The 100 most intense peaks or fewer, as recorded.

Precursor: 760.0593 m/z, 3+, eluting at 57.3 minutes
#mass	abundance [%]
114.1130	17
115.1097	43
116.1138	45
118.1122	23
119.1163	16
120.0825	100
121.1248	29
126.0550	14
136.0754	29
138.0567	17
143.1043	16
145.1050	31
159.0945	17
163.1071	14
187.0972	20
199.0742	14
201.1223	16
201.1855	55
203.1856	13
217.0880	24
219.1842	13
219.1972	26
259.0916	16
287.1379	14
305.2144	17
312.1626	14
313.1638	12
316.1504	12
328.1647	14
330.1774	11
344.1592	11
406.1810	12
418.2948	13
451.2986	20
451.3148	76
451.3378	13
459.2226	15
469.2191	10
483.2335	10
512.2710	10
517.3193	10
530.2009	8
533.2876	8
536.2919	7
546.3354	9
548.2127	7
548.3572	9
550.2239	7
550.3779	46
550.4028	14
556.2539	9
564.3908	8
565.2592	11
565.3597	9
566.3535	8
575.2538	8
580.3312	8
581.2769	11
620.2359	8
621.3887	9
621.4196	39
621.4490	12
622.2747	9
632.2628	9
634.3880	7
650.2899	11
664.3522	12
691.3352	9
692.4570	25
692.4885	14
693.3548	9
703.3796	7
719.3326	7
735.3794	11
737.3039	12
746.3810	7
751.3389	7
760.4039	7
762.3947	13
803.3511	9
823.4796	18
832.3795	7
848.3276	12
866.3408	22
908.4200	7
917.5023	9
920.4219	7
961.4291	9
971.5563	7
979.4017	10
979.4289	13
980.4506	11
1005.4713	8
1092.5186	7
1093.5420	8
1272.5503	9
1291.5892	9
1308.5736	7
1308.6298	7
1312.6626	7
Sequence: ATGQEYSELLSEFMAAVK[iTRAQ8plex]
Match confidence: 99%
PTMs: an iTRAQ 8-plex tag on K18 | Chemical formula: C94[13C]7H160N23[15N]O33S | Mass error: +2.4 ppm | Source protein: Malic enzyme (Ahy_A05g023259, A0A445D2W2) | Position in protein: 268-285 | Taxon: Arachis hypogaea | Observed mass: 2277.156 Da
Annotated peaks:
ion	m/z
reporter	114.1130
reporter	115.1097
reporter	116.1138
reporter	118.1122
reporter	119.1163
immonium Y	136.0754
y1	451.3148
y2	550.3779
y3	621.4196
b6-H2O	632.2628
y4	692.4570
b7	737.3039
y5	823.4796
b8-H2O	848.3276
b8	866.3408
b9-H2O	961.4291
b9	979.4289
b10	1092.5186
b12-NH3	1291.5892
b12	1308.5736

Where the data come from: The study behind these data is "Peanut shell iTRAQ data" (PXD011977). The sample was sourced from Arachis hypogaea. Sample conditions: run type: fraction series; material: shell; extract: high-pH reversed-phase peptide fraction; itraq channels: mixed treatment conditions. The enzyme used for digestion was trypsin. The instrument was TripleTOF 5600.